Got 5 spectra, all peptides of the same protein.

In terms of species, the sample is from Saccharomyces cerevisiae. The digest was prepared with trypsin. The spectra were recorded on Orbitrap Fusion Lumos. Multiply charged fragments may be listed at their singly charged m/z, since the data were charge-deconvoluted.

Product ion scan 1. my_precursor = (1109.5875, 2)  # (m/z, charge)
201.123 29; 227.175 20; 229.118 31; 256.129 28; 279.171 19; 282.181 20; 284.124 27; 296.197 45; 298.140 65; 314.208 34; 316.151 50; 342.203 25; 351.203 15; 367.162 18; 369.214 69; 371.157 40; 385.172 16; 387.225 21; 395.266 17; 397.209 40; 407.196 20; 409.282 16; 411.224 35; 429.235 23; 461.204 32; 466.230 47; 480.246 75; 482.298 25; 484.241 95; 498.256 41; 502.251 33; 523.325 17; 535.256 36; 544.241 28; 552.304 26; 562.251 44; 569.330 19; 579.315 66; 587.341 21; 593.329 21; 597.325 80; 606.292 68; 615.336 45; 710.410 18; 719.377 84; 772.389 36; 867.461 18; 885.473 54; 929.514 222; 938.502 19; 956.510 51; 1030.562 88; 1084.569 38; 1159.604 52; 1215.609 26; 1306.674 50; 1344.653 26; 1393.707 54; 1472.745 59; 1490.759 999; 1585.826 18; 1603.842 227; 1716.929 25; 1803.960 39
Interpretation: LDSVSILPSFETPILAQMEK
Confidence: almost certain
Explained peaks:
* 1490.759 = y13
* 1603.842 = y14
* 929.514 = y8
* 484.241 = b5-H2O
* 1030.562 = y9
* 719.377 = y6
* 597.325 = b6-H2O
* 606.292 = y5
* 298.140 = b3-H2O
* 1472.745 = y13-H2O
* 1393.707 = y12
* 1159.604 = y10
* 1306.674 = y11
* 316.151 = b3
* 296.197 = SIL-H2O internal
* 615.336 = b6
* 562.251 = PSFET internal
* 397.209 = b4-H2O
* 1803.960 = y16
* 535.256 = y4
* 314.208 = SIL internal
* 502.251 = b5
* 461.204 = PSFE internal
* 229.118 = b2
* 201.123 = a2
* 1716.929 = y15
* 587.341 = a6
* 387.225 = SVSI internal
* 227.175 = IL internal
* 407.196 = y3
* 710.410 = b7-H2O
* 1585.826 = y14-H2O
* 523.325 = PILAQ internal
* 395.266 = PILA internal

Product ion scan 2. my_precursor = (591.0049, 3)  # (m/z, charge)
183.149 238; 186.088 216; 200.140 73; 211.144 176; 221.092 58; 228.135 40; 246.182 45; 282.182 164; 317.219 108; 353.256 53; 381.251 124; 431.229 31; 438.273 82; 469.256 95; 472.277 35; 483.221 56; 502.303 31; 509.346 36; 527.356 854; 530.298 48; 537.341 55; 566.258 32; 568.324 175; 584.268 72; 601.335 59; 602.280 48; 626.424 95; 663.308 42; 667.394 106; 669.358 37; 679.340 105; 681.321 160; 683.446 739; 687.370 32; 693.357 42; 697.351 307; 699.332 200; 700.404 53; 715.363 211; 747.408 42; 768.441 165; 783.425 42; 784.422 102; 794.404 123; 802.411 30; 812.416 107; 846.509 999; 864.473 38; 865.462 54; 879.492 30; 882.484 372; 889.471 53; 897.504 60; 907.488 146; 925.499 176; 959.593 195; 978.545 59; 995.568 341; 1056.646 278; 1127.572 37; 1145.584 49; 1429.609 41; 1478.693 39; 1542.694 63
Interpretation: ENKETLPLYGVPIAVK
Confidence: almost certain
Explained peaks:
* 846.509 = y8
* 527.356 = y5
* 683.446 = y7
* 697.351 = b6-H2O
* 1056.646 = y10
* 183.149 = LP-CO internal
* 715.363 = b6
* 959.593 = y9
* 925.499 = b8
* 211.144 = LP internal
* 282.182 = PIA internal
* 907.488 = b8-H2O
* 381.251 = VPIA internal
* 794.404 = b7-H2O
* 317.219 = y3
* 812.416 = b7
* 784.422 = a7
* 626.424 = y6
* 584.268 = b5-H2O
* 897.504 = a8
* 221.092 = YG internal
* 483.221 = b4-H2O
* 1145.584 = b10
* 602.280 = b5
* 530.298 = PLYGV internal
* 246.182 = y2
* 1127.572 = b10-H2O
* 472.277 = KETL internal
* 687.370 = a6
* 431.229 = PLYG internal

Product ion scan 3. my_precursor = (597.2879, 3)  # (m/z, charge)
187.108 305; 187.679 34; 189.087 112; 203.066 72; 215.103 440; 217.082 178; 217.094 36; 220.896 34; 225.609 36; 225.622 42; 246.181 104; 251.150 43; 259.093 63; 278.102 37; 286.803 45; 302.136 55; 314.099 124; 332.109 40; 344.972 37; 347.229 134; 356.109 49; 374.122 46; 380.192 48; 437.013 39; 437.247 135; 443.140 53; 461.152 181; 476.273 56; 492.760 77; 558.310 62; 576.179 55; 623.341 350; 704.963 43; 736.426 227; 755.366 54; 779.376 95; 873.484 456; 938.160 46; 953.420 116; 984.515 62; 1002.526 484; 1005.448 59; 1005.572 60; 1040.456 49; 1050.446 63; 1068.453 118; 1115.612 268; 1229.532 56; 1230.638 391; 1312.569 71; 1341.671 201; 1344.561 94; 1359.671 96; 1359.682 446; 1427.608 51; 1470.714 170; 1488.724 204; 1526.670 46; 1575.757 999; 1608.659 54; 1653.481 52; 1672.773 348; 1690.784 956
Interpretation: VDSEEDIEHIFETVK
Confidence: almost certain
Explained peaks:
* 1575.757 = y13
* 1690.784 = y14
* 1002.526 = y8
* 873.484 = y7
* 1359.682 = y11
* 215.103 = b2
* 1230.638 = y10
* 623.341 = y5
* 1672.773 = y14-H2O
* 187.108 = a2
* 1115.612 = y9
* 736.426 = y6
* 1488.724 = y12
* 1341.671 = y11-H2O
* 461.152 = DSEE internal
* 217.082 = SE internal
* 1470.714 = y12-H2O
* 437.247 = y7 2+
* 347.229 = y3
* 314.099 = DSE-H2O internal
* 189.087 = SE-CO internal
* 246.181 = y2
* 779.376 = y13-H2O 2+
* 492.760 = y8-H2O 2+
* 203.066 = DS internal
* 259.093 = EE internal
* 558.310 = y9 2+
* 984.515 = y8-H2O
* 476.273 = y4
* 302.136 = b3
* 356.109 = EED-H2O internal
* 380.192 = IEH internal
* 374.122 = EED internal
* 1526.670 = b13-H2O
* 251.150 = HI internal
* 332.109 = DSE internal

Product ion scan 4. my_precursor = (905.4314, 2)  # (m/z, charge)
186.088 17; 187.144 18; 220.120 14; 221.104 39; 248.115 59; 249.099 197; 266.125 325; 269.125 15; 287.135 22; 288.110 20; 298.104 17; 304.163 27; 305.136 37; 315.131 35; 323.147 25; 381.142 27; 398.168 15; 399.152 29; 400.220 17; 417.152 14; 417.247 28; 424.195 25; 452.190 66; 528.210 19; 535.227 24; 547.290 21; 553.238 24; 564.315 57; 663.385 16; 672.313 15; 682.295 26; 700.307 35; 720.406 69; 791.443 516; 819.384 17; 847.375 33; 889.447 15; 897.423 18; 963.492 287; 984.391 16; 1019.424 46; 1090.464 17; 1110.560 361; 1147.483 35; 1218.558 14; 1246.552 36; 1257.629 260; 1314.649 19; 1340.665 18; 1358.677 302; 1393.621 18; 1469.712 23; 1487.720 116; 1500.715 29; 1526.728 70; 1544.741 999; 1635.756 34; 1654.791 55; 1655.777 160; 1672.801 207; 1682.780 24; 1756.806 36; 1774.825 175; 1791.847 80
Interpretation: HQGETFFGDAGVFLER
Confidence: almost certain
Explained peaks:
* 1544.741 = y14
* 791.443 = y7
* 1110.560 = y10
* 266.125 = b2
* 1358.677 = y12
* 963.492 = y9
* 1257.629 = y11
* 1672.801 = y15
* 249.099 = b2-NH3
* 1655.777 = y15-NH3
* 1487.720 = y13
* 1526.728 = y14-H2O
* 720.406 = y6
* 452.190 = b4
* 248.115 = b2-H2O
* 564.315 = y4
* 1654.791 = y15-H2O
* 1019.424 = b9
* 305.136 = b3-H2O
* 1246.552 = b12
* 700.307 = b6
* 1147.483 = b11
* 315.131 = QGE internal
* 1635.756 = b15
* 847.375 = b7
* 417.247 = y3
* 304.163 = y2
* 682.295 = b6-H2O
* 424.195 = a4
* 323.147 = b3
* 535.227 = b5-H2O
* 553.238 = b5
* 1469.712 = y13-H2O
* 287.135 = y2-NH3
* 547.290 = y4-NH3
* 1340.665 = y12-H2O
* 1393.621 = b13
* 186.088 = QG internal
* 400.220 = y3-NH3
* 1090.464 = b10
* 819.384 = a7
* 663.385 = y5
* 889.447 = y8-NH3
* 672.313 = a6
* 1218.558 = a12

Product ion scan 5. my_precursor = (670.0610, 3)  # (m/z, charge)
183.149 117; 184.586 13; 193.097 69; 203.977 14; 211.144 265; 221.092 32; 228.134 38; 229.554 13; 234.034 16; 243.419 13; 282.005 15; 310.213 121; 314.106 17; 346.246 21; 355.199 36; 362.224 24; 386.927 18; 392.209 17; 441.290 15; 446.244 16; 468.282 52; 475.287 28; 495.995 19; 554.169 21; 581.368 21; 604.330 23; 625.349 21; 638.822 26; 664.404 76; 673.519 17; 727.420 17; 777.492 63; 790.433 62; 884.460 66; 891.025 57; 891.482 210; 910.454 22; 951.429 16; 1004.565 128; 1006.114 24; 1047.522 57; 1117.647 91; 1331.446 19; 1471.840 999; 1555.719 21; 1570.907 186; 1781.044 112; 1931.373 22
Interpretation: AGVPLVPGSLLITSVEEAKK
Confidence: almost certain
Explained peaks:
* 1471.840 = y14
* 211.144 = PL internal
* 891.482 = y8
* 1570.907 = y15
* 1004.565 = y9
* 310.213 = VPL internal
* 183.149 = PL-CO internal
* 1781.044 = y17
* 1117.647 = y10
* 790.433 = y7
* 891.025 = y17 2+
* 468.282 = PGSLL internal
* 228.134 = b3
* 355.199 = PGSL internal
* 475.287 = y4
* 604.330 = y5
* 346.246 = y3
* 581.368 = PGSLLI internal
* 727.420 = y14-H2O 2+
* 446.244 = y8 2+

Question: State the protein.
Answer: Urea amidolyase (DUR1,2, P32528).